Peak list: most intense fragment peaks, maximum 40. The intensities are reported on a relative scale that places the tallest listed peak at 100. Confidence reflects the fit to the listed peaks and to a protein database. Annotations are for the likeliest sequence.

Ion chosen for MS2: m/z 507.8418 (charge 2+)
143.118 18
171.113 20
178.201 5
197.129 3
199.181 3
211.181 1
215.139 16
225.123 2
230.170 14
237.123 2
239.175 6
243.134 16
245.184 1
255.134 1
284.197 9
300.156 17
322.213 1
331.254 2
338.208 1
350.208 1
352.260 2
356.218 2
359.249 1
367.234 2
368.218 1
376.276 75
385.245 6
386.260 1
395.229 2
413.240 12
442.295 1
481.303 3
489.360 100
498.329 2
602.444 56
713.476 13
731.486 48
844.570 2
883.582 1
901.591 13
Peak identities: 376.276 -> y1, 489.360 -> y2, 602.444 -> y3, 243.134 -> b2, 356.218 -> b3, 413.240 -> b4, 359.249 -> y1-NH3, 225.123 -> b2-H2O, 338.208 -> b3-H2O, 395.229 -> b4-H2O, 215.139 -> a2, 385.245 -> a4, 143.118 -> int LG-CO, 171.113 -> int LG, 284.197 -> int LGI, 230.170 -> cleaved tag
ID: (+42.01)-TVLGILK(+229.16)
Probability correct: 0.99
Other possibilities: -
Elemental formula: C45[13C]4H88N9[15N]O12; Theoretical neutral mass: 1013.6688 Da; Intensity explained: 72%; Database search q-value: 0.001; Species: Mus musculus; Stretches of unproven order: T1-V2

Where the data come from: The sample was obtained from Mus musculus. The sample: run type: fraction series; material: liver; genotype: Hlcs floxed; time: 24 h fasted; tmt mix: eGFP-injected control and iCre-injected Hlcs liver knockout; fraction: 3. The digest was prepared with trypsin. Measured on Orbitrap Fusion Lumos (HCD).